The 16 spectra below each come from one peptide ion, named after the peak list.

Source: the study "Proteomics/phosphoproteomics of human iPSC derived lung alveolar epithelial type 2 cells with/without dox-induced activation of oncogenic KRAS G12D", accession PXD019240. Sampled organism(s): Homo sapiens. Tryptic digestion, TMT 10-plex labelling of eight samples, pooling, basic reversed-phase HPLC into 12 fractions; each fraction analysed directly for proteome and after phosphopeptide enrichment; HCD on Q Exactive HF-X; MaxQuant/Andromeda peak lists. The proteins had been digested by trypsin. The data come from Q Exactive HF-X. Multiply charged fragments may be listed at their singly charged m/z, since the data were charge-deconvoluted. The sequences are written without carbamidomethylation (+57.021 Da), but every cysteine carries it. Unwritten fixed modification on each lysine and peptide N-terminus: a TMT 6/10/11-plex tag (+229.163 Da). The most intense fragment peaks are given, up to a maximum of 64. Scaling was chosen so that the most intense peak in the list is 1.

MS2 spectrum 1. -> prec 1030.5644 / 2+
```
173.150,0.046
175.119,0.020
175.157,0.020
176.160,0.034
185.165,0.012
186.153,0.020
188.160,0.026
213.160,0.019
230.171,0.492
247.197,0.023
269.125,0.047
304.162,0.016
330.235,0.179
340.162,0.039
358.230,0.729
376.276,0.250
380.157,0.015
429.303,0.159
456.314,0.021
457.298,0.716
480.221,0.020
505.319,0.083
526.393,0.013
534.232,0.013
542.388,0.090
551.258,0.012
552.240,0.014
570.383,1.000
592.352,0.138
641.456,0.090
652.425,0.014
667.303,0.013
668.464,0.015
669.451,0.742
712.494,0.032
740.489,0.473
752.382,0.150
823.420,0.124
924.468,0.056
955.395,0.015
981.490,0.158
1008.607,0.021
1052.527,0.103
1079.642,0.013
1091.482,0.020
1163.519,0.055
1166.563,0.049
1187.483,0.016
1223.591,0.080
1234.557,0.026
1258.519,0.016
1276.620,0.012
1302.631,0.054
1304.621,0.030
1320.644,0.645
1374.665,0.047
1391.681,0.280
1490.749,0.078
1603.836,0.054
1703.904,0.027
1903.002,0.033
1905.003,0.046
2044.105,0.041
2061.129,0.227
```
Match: QVLVAPGNAGTACSEK
How sure: near certain, 99%
Assignments: 570.38: b3+, 669.45: b4+, 358.23: b1+, 457.30: b2+, 1320.64: y11+, 230.17: cleaved tag, 740.49: b5+, 1391.68: y12+, 376.28: y1+, 330.24: a1+, 429.30: a2+, 981.49: y7+, 752.38: y4+, 592.35: y3+, 823.42: y5+, 1052.53: y8+, 542.39: a3+, 641.46: a4+, 505.32: y2+, 1223.59: y10+, 1490.75: y13+, 924.47: y6+, 1302.63: y11-H2O+, 1603.84: y14+, 1166.56: y9+, 1374.67: y12-NH3+, 269.13: internal PGN, 340.16: internal APGN, 712.49: a5+, 1008.61: b8+, 213.16: internal VL, 652.43: b4-NH3+, 1079.64: b9+, 185.17: internal VL-CO

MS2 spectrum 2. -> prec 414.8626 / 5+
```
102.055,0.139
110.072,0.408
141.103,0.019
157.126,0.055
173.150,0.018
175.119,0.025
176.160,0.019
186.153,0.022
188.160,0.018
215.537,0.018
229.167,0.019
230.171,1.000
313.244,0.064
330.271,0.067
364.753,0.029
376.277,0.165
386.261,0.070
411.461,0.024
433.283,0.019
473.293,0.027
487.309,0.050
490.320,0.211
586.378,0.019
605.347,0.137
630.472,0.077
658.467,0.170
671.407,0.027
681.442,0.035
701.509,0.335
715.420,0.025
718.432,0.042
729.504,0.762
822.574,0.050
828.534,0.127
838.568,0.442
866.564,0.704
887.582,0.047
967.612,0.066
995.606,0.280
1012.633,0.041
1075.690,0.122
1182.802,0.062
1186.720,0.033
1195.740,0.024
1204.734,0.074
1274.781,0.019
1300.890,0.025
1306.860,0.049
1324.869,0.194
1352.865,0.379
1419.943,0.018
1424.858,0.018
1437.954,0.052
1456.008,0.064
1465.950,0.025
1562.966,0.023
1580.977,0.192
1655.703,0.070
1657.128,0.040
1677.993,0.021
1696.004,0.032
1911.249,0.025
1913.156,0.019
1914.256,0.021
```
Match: AKAHEKLDNK
How sure: near certain, 99%
Assignments: 230.17: cleaved tag, 729.50: b3+, 866.56: b4+, 838.57: a4+, 110.07: Imm-H, 1352.87: b6+, 701.51: a3+, 995.61: b5+, 490.32: y2+, 1324.87: a6+, 1580.98: b8+, 658.47: b2+, 376.28: y1+, 102.06: Imm-E, 605.35: y3+, 1075.69: y5+, 630.47: a2+, 1204.73: y6+, 967.61: a5+, 1437.95: a7+, 487.31: internal EK, 718.43: y4+, 1186.72: y6-H2O+, 473.29: y2-NH3+, 1465.95: b7+, 715.42: internal EKLD, 411.46: prec-NH3^5, 1562.97: b8-H2O+, 1677.99: b9-NH3+, 586.38: internal KLD

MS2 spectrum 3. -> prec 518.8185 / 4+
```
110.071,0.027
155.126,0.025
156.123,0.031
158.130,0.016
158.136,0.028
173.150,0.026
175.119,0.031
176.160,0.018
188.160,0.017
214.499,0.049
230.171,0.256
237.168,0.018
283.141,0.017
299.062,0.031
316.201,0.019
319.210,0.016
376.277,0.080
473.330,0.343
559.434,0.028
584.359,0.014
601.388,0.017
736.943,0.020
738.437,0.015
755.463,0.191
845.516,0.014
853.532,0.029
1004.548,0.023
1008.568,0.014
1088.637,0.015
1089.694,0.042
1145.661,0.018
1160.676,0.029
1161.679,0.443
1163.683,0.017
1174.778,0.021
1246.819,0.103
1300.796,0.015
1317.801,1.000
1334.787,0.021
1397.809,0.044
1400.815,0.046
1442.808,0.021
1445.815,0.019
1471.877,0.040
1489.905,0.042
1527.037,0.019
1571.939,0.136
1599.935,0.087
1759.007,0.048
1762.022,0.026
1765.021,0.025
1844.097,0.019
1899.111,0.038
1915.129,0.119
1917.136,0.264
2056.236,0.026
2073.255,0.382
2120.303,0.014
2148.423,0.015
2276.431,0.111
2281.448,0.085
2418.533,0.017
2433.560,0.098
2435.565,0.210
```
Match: KEEKDPGQPK
How sure: near certain, 99%
Assignments: 1317.80: b5+, 473.33: y2+, 230.17: cleaved tag, 755.46: y5+, 1571.94: a8+, 1599.94: b8+, 376.28: y1+, 1471.88: b7+, 559.43: a1+, 237.17: y2++, 283.14: internal PGQ, 601.39: y3+, 738.44: y5-NH3+, 845.52: b3+, 584.36: y3-NH3+

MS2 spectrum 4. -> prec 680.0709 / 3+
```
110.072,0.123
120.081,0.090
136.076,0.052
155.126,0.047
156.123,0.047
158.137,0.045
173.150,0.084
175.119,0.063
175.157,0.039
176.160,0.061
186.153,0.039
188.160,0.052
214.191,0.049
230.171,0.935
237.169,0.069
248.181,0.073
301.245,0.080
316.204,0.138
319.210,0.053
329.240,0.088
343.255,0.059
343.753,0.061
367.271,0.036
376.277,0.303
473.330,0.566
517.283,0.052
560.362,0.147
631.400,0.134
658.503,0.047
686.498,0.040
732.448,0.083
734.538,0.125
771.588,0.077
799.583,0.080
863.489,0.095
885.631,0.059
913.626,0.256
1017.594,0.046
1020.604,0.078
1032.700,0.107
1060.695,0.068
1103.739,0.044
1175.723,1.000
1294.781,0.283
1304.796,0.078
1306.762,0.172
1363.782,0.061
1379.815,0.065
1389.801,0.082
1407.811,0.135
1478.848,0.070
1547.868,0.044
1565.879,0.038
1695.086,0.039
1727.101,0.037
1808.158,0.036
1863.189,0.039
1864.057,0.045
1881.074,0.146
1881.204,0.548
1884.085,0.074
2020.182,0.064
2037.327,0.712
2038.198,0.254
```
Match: VKLNFDMTASPK
How sure: near certain, 99%
Assignments: 1175.72: b6+, 230.17: cleaved tag, 473.33: y2+, 376.28: y1+, 913.63: b4+, 2038.20: prec+, 1306.76: b7+, 560.36: y3+, 316.20: y4++, 1407.81: b8+, 631.40: y4+, 1032.70: a5+, 863.49: y6+, 120.08: Imm-F, 329.24: b1+, 732.45: y5+, 1389.80: b8-H2O+, 301.25: a1+, 799.58: b3+, 771.59: a3+, 1478.85: b9+, 237.17: y2++, 1060.70: b5+, 1379.82: a8+, 343.75: b2++, 885.63: a4+, 658.50: a2+, 1547.87: b10-H2O+, 686.50: b2+, 1565.88: b10+

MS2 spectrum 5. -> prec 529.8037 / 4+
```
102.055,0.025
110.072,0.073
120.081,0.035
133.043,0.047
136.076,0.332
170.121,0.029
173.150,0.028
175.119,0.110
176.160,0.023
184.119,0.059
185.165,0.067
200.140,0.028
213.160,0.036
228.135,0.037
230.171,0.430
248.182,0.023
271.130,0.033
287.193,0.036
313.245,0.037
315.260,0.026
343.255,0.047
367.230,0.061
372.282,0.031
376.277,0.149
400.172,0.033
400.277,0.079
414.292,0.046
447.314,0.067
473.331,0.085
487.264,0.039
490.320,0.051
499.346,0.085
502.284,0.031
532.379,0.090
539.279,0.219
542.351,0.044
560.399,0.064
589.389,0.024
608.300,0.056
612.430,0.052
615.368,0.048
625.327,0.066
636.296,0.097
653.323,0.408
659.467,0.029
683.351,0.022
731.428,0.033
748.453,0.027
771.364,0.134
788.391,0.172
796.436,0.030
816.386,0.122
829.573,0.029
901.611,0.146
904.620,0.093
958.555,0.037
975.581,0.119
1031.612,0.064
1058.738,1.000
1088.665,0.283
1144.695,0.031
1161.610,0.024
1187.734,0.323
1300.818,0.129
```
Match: HGDNYLVLNLSEKR
How sure: near certain, 99%
Assignments: 230.17: cleaved tag, 653.32: b4+, 136.08: Imm-Y, 1187.73: y8+, 1088.67: y7+, 539.28: b3+, 788.39: a5+, 1300.82: y9+, 816.39: b5+, 975.58: y6+, 175.12: y1+, 636.30: b4-NH3+, 532.38: y2+, 110.07: Imm-H, 625.33: a4+, 367.23: b1+, 184.12: b1++, 958.56: y6-NH3+, 731.43: y4-NH3+, 748.45: y4+, 102.06: Imm-E

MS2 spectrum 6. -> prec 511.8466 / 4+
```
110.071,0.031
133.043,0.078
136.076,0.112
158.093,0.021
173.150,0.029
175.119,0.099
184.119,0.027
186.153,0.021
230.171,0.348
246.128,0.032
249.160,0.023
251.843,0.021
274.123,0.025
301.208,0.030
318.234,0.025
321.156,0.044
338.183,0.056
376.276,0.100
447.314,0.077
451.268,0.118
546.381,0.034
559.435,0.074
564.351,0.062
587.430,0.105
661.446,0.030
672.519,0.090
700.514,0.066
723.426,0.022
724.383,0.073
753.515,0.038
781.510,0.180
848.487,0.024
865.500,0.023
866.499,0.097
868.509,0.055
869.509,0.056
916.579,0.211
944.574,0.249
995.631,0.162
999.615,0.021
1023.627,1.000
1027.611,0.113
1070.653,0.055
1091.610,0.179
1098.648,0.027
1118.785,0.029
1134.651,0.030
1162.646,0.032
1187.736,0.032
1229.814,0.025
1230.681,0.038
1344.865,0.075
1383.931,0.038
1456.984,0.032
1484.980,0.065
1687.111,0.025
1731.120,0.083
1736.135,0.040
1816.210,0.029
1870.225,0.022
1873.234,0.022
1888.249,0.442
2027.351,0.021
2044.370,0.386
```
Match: KLPTKQTIAK
How sure: very likely, 90%
Assignments: 2044.37: prec+, 230.17: cleaved tag, 587.43: b1+, 376.28: y1+, 672.52: a2+, 447.31: y2+, 1344.87: y8+, 559.44: a1+, 700.51: b2+, 1484.98: b7+, 1383.93: b6+, 1456.98: a7+, 661.45: y4+

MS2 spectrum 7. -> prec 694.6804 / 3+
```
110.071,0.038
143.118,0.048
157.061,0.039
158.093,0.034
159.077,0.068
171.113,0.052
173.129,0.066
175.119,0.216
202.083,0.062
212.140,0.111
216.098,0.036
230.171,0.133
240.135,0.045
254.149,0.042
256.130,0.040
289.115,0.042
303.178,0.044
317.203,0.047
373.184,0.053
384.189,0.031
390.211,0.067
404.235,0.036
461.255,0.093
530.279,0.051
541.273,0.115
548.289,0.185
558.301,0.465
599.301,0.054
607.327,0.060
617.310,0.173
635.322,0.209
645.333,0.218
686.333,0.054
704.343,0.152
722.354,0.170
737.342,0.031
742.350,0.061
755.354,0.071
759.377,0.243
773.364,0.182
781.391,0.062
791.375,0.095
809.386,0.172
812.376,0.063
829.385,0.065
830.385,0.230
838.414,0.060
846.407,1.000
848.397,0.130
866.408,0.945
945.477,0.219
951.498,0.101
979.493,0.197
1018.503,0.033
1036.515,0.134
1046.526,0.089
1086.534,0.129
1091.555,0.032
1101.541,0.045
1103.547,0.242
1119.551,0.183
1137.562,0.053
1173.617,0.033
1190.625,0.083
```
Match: SSGSSSSGLGTVSNSPASQR
How sure: near certain, 99%
Assignments: 846.41: y8+, 866.41: b8+, 558.30: y5+, 759.38: y7+, 1103.55: y11+, 945.48: y9+, 645.33: y6+, 175.12: y1+, 635.32: b5+, 979.49: b9+, 548.29: b4+, 1119.55: b11-H2O+, 617.31: b5-H2O+, 809.39: b7+, 722.35: b6+, 704.34: b6-H2O+, 1036.52: b10+, 230.17: cleaved tag, 848.40: b8-H2O+, 541.27: y5-NH3+, 951.50: a9+, 791.38: b7-H2O+, 461.26: b3+, 1046.53: y10+, 159.08: internal GT, 390.21: y3+, 829.39: y8-NH3+, 202.08: internal SN, 781.39: a7+, 742.35: y7-NH3+, 838.41: a8+, 607.33: a5+, 373.18: y3-NH3+, 1137.56: b11+, 171.11: internal GL, 530.28: b4-H2O+, 143.12: internal GL-CO, 317.20: b1+, 303.18: y2+, 289.12: internal SNS, 256.13: internal SPA, 216.10: internal SQ, 404.24: b2+, 158.09: y1-NH3+, 1018.50: b10-H2O+, 384.19: internal PASQ

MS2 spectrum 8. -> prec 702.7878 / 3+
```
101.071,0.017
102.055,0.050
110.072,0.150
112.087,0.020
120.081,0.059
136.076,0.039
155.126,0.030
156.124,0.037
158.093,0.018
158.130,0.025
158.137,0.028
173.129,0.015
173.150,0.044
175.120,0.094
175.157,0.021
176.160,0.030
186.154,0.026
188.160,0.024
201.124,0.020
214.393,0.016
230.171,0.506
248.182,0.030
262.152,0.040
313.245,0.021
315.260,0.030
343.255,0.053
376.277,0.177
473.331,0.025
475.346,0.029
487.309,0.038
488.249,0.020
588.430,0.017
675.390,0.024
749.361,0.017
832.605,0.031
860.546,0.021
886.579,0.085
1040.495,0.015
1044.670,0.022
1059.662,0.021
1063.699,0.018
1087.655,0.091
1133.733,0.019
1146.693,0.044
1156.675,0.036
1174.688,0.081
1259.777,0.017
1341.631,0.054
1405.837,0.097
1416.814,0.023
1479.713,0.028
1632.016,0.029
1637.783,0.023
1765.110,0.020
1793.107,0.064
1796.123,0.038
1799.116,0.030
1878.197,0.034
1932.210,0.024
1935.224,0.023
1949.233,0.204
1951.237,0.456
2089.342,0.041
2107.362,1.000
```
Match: IKCLATEKVK
How sure: very likely, 90%
Assignments: 230.17: cleaved tag, 376.28: y1+, 343.26: b1+, 102.06: Imm-E, 832.61: y3+, 315.26: a1+, 475.35: y2+, 1632.02: b8+, 1044.67: b5+, 860.55: b3+, 1133.73: y6+

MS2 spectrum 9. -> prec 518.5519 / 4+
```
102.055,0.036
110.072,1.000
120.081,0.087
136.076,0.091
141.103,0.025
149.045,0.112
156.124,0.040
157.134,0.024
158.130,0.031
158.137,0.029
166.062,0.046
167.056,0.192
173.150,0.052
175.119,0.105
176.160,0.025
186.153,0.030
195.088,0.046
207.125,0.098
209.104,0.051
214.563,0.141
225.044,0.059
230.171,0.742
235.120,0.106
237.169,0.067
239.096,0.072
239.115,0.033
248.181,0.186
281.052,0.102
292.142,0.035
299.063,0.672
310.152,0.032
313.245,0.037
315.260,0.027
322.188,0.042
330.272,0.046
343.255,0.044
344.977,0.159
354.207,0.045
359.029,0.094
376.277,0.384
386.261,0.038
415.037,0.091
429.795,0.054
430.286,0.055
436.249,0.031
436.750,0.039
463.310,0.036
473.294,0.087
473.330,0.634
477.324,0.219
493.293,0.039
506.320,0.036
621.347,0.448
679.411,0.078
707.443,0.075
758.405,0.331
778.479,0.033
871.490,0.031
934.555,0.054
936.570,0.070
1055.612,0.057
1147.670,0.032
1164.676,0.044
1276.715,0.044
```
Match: YLDHLLAHTAPHPK
How sure: near certain, 98%
Assignments: 110.07: Imm-H, 230.17: cleaved tag, 473.33: y2+, 621.35: b3+, 376.28: y1+, 758.41: b4+, 235.12: internal PH, 207.13: internal PH-CO, 136.08: Imm-Y, 707.44: y4+, 237.17: y2++, 1055.61: b7+, 209.10: internal AH, 322.19: internal LAH, 506.32: b2+, 292.14: internal AHT-H2O, 239.12: internal HT, 778.48: y5+, 310.15: internal AHT, 871.49: b5+, 436.25: b5++

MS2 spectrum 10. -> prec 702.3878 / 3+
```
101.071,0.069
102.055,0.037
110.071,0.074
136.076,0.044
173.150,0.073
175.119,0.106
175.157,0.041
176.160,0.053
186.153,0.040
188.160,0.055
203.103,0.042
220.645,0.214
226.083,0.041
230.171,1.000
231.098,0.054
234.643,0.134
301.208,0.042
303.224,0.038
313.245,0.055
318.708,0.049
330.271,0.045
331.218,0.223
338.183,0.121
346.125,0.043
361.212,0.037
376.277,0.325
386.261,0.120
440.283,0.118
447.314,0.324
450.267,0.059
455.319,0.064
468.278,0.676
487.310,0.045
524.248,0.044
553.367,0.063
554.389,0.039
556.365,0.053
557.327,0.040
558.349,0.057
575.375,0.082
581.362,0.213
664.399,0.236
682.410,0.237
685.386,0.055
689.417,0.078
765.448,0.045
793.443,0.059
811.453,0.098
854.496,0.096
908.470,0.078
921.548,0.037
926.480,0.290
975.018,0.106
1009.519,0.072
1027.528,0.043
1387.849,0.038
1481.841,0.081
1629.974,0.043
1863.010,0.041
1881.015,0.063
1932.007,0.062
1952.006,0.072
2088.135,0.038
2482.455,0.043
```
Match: AQQQLEQEFNQKR
How sure: very likely, 90%
Assignments: 230.17: cleaved tag, 175.12: y1+, 101.07: Imm-Q, 685.39: b4+, 301.21: b1+, 557.33: b3+, 102.06: Imm-E, 921.55: y5+

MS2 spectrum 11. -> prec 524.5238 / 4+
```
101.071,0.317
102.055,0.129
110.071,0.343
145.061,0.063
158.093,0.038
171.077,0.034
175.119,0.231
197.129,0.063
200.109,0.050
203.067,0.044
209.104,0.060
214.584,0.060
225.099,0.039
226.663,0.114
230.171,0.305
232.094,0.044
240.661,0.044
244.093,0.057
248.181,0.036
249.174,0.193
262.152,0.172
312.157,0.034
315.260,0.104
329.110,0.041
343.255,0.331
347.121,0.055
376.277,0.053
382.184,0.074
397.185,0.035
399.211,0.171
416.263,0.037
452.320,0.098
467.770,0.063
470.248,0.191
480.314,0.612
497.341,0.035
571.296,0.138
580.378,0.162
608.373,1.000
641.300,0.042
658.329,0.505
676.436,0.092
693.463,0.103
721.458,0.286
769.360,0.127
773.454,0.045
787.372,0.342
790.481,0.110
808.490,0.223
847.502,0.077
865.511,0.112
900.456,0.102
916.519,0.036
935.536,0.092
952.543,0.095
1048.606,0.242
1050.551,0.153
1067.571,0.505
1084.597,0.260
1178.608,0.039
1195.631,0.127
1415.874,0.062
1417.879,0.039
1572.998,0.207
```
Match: LHQLSGSDQLESTAHSR
How sure: near certain, 99%
Assignments: 608.37: b3+, 480.31: b2+, 658.33: y6+, 1067.57: b8+, 110.07: Imm-H, 787.37: y7+, 343.26: b1+, 101.07: Imm-Q, 230.17: cleaved tag, 721.46: b4+, 175.12: y1+, 808.49: b5+, 470.25: y4+, 262.15: y2+, 399.21: y3+, 580.38: a3+, 1050.55: b8-NH3+, 571.30: y5+, 102.06: Imm-E, 769.36: y7-H2O+, 1195.63: b9+, 865.51: b6+, 790.48: b5-H2O+, 315.26: a1+, 693.46: a4+, 900.46: y8+, 452.32: a2+, 952.54: b7+, 847.50: b6-H2O+, 382.18: y3-NH3+, 467.77: b7-H2O++, 145.06: internal SG, 209.10: internal AH, 244.09: internal DQ, 347.12: internal SGSD, 200.11: y3++, 203.07: internal SD, 232.09: internal SGS, 240.66: b2++, 641.30: y6-NH3+, 1178.61: b9-NH3+, 225.10: internal HS, 158.09: y1-NH3+, 397.19: internal STAH

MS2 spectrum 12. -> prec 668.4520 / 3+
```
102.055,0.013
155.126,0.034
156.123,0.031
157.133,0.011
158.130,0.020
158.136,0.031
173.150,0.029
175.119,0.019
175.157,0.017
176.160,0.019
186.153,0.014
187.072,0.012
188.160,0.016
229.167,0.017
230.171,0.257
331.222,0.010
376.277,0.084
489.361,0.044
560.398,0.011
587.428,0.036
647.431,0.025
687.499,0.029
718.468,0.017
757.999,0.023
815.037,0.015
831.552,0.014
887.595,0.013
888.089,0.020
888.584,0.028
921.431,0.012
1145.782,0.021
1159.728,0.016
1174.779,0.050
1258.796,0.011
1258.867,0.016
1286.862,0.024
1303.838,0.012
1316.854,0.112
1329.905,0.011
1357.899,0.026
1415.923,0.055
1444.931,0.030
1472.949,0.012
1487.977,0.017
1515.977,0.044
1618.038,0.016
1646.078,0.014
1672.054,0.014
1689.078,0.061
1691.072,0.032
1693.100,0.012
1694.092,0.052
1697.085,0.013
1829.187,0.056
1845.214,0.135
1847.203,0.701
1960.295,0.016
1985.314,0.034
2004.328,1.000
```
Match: KLGSKDVVIK
How sure: very likely, 90%
Assignments: 230.17: cleaved tag, 1316.85: b6+, 376.28: y1+, 1415.92: b7+, 489.36: y2+, 587.43: b1+, 687.50: y4+, 758.00: b8++, 1303.84: y8+

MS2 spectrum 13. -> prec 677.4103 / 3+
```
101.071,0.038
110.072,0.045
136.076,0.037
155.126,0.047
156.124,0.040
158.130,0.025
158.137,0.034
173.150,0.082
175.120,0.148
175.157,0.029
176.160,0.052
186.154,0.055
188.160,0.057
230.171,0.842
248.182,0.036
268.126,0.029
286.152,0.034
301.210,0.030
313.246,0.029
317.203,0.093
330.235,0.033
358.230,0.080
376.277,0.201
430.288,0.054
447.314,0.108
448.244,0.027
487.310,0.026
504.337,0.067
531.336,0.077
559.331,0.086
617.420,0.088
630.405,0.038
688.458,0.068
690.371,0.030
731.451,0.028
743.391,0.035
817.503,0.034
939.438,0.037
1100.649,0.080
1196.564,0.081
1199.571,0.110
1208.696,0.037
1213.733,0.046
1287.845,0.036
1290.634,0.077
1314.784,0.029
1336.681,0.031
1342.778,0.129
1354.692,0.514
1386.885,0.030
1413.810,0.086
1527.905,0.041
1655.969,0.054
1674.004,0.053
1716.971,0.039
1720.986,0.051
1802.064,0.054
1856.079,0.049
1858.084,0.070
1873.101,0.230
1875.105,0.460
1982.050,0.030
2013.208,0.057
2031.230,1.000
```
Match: QQQEKLEALQK
How sure: near certain, 99%
Assignments: 230.17: cleaved tag, 376.28: y1+, 1342.78: b7+, 617.42: y3+, 1413.81: b8+, 358.23: b1+, 1100.65: b5+, 688.46: y4+, 504.34: y2+, 1655.97: y10-NH3+, 1213.73: b6+, 101.07: Imm-Q, 1287.85: y7+, 743.39: b4+, 817.50: y5+, 330.24: a1+, 1314.78: a7+, 487.31: y2-NH3+

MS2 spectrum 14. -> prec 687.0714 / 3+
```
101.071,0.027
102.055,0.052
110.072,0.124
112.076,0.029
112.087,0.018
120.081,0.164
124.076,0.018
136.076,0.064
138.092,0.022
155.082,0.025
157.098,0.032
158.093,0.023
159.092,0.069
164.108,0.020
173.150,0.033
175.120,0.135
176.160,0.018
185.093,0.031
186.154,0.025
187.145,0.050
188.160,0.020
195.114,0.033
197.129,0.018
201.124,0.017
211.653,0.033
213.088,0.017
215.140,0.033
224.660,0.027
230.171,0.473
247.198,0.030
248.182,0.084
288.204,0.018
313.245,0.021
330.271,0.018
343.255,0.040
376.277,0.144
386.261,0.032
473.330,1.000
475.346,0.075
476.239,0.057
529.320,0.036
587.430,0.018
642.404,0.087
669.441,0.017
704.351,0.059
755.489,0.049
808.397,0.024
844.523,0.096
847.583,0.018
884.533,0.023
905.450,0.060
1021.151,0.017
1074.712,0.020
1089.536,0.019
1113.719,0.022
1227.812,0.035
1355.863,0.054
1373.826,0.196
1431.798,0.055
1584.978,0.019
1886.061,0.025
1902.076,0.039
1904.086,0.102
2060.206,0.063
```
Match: MDLDEQLKILNLR
How sure: very likely, 90%
Assignments: 230.17: cleaved tag, 175.12: y1+, 704.35: b4+, 476.24: b2+, 1431.80: b8+, 1355.86: y9+, 102.06: Imm-E, 101.07: Imm-Q, 158.09: y1-NH3+, 288.20: y2+, 112.09: Imm-R-NH3

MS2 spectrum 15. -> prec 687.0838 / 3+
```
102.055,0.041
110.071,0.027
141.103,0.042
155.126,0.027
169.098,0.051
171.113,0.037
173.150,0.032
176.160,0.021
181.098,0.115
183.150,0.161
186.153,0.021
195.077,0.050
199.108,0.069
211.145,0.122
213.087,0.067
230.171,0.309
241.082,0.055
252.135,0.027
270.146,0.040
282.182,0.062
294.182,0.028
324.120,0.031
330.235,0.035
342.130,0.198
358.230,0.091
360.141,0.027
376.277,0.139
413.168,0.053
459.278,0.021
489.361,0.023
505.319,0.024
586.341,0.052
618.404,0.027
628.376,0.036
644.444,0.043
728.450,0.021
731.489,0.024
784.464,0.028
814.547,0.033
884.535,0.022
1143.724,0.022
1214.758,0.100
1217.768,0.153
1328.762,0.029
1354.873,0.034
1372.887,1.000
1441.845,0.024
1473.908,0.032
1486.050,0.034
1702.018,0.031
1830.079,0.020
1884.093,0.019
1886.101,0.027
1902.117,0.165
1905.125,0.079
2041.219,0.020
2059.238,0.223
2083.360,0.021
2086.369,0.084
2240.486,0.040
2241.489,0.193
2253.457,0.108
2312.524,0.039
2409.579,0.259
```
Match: QIDEQQKLLEK
How sure: very likely, 90%
Assignments: 230.17: cleaved tag, 2059.24: prec+, 376.28: y1+, 358.23: b1+, 586.34: b3+, 102.06: Imm-E, 330.24: a1+, 1473.91: y8+, 1702.02: y10+, 1328.76: b7+, 618.40: y3+, 505.32: y2+, 731.49: y4+, 1441.85: b8+, 728.45: y8-H2O++

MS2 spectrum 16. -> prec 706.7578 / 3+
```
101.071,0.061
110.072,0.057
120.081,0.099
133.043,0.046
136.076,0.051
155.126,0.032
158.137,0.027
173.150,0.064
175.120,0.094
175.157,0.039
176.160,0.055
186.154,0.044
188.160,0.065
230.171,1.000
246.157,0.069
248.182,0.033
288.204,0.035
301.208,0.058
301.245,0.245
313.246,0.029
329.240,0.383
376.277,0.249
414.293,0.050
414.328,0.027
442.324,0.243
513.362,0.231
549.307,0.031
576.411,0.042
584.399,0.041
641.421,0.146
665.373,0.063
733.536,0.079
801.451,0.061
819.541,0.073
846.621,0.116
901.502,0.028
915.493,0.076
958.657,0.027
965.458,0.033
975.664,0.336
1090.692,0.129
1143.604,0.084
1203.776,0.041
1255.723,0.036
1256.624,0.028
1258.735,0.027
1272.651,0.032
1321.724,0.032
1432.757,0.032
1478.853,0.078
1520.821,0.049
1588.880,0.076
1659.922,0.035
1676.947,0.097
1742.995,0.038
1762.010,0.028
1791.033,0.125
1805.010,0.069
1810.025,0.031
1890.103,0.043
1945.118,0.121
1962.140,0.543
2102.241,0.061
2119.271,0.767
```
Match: VLAQCNIDELKK
How sure: near certain, 99%
Assignments: 230.17: cleaved tag, 329.24: b1+, 975.66: y4+, 376.28: y1+, 301.25: a1+, 442.32: b2+, 513.36: b3+, 641.42: b4+, 1090.69: y5+, 846.62: y3+, 1676.95: y10+, 1143.60: b8+, 733.54: y2+, 1588.88: y9-NH3+, 915.49: b6+, 101.07: Imm-Q, 801.45: b5+, 133.04: Imm-C(cam), 1203.78: y6+, 1743.00: b11+, 1659.92: y10-NH3+, 1272.65: b9+, 414.33: a2+